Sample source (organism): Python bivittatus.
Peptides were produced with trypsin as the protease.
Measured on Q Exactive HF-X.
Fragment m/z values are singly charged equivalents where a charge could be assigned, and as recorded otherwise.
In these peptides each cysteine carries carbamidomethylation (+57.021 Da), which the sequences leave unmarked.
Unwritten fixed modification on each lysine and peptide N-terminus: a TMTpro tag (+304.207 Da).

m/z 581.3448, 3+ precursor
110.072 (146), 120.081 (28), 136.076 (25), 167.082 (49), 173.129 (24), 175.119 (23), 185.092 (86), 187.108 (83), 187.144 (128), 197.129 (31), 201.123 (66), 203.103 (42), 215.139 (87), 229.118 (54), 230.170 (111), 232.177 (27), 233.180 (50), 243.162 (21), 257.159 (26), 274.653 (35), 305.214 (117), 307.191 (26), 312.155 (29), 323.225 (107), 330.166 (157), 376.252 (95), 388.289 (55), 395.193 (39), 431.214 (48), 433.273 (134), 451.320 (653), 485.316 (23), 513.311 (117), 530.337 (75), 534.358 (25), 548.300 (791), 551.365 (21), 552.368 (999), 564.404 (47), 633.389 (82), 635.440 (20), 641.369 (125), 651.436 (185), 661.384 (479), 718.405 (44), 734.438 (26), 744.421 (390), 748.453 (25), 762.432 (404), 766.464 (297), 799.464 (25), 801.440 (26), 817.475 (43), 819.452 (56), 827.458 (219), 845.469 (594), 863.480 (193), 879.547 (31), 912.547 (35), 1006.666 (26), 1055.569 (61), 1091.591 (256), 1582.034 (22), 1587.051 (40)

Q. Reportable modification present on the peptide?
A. Nope.

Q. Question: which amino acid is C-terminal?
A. Lysine (K)

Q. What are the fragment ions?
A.
| m/z | ion |
|---|---|
| 173.13 | int VT-CO |
| 185.09 | int TT-H2O |
| 187.14 | int LT-CO |
| 197.13 | int LT-H2O |
| 201.12 | int VT |
| 203.10 | int TT |
| 215.14 | int LT |
| 229.12 | int DL |
| 305.21 | tag ion |
| 312.16 | int DLT-H2O |
| 330.17 | int DLT |
| 431.21 | int DLTT |
| 433.27 | b1 |
| 451.32 | y1 |
| 534.36 | y2-H2O |
| 548.30 | b2 |
| 552.37 | y2 |
| 633.39 | a3 |
| 651.44 | y3 |
| 661.38 | b3 |
| 734.44 | a4 |
| 744.42 | b4-H2O |
| 748.45 | y4-H2O |
| 762.43 | b4 |
| 766.46 | y4 |
| 845.47 | b5-H2O |
| 863.48 | b5 |
| 879.55 | y5 |
| 1091.59 | b7 |

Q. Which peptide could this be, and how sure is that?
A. QDLTTLDVTK - 99%

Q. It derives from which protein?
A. protein-synthesizing GTPase (LOC103060325, A0A9F2R7A1), residues 18 to 27.